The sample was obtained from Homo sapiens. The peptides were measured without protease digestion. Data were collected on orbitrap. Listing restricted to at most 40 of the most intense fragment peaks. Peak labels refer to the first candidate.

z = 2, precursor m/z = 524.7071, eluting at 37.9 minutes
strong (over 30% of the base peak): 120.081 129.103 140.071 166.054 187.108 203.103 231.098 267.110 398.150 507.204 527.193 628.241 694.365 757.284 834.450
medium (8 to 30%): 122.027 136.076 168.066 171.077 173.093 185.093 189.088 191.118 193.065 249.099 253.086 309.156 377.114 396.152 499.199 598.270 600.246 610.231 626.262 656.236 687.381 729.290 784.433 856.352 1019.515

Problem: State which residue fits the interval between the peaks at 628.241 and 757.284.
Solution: A difference of 129.043 is observed; it matches glutamate (E), residue mass 129.043.

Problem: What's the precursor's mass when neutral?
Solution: Result 1047.400 Da; calc: (m/z − 1.00728) × 2.

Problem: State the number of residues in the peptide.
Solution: The peptide is 9 residues long.

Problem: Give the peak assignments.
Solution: 122.03 y1, 193.07 y2, 231.10 b2, 628.24 b5, 757.28 b6, 856.35 b7, 610.23 b5-H2O, 203.10 a2, 600.25 a5, 729.29 a6, 396.15 int EHE, 398.15 int MEH, 527.19 int EMEH

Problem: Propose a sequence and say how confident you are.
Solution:
#1 TEMEHEVAC [95%]